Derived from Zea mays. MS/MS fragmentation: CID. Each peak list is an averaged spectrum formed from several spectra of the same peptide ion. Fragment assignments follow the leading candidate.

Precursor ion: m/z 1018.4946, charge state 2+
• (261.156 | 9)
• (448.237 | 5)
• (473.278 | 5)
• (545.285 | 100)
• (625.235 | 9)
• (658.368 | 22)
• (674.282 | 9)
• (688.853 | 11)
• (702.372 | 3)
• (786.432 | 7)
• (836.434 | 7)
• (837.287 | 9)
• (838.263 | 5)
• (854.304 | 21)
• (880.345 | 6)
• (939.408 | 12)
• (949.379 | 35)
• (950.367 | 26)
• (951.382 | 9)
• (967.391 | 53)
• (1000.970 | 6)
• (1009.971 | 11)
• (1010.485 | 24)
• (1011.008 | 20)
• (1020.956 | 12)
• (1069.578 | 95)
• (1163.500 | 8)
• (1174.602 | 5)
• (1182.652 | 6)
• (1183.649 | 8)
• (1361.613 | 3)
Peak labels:
448.24	y4
545.29	y5 +P
658.37	y6 +I
786.43	y7 +Q
1069.58	y10 +PVS
1182.65	y11 +I
625.24	b6
854.30	b8 +ND
967.39	b9 +I
1163.50	b11 +PV
837.29	b8-NH3
949.38	b9-H2O
950.37	b9-NH3
1009.97	precursor-NH3++
951.38	b9-NH3 iso1
1010.49	precursor-NH3++ iso1
1183.65	y11 iso1
Best candidate: SSFDSTNDIPVSQIPDVSK, 0.90
Backbone bonds with an ion: 8 of 18